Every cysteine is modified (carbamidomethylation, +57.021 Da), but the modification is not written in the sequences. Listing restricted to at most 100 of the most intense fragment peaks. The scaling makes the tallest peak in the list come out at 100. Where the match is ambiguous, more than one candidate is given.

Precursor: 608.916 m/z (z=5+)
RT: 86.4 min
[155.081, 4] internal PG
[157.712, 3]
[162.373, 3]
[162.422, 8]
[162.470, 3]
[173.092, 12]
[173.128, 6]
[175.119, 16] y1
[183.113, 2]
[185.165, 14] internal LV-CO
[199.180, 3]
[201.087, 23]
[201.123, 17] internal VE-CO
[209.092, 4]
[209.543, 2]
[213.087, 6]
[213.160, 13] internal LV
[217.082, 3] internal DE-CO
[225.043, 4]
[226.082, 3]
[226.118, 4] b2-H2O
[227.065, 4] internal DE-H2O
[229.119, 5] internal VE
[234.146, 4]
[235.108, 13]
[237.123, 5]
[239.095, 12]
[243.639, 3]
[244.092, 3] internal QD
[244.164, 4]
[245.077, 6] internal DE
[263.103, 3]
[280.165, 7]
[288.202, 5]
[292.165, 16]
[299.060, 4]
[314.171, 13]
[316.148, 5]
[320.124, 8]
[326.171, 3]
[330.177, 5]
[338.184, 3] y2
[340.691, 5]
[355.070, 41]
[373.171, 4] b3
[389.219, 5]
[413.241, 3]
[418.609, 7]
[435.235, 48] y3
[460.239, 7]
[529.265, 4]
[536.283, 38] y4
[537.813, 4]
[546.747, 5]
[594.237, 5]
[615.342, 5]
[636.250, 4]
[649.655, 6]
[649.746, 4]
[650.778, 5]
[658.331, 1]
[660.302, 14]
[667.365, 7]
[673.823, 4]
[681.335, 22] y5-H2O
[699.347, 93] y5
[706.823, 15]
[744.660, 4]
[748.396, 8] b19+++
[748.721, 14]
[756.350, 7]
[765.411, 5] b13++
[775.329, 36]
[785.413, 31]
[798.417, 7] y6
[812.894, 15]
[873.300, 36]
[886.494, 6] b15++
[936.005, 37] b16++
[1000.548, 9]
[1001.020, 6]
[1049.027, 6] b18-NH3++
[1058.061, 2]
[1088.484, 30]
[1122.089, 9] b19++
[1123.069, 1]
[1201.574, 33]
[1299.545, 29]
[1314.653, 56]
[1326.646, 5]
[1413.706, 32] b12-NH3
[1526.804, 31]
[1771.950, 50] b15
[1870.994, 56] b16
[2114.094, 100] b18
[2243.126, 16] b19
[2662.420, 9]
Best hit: DKELQIHFKPGHVELVQDEVYTPYR (prob. 0.90)
Modifications: none
Chemical formula: C139H210N36O41
Calculated monoisotopic mass: 3039.5454 Da
Share of listed intensity explained: 47%
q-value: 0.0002
Neutral mass: 3039.544 Da
Residues the ladder does not order: D1-E3, L4-V13, E14-L15, Q17-D18

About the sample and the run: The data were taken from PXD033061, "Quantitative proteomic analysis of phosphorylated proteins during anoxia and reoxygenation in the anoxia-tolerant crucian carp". Sample species: Carassius carassius. Conditions of this sample: material: brain; extract: phosphopeptides (TiO2 enrichment). The protease used was trypsin. Spectrometer: Q Exactive.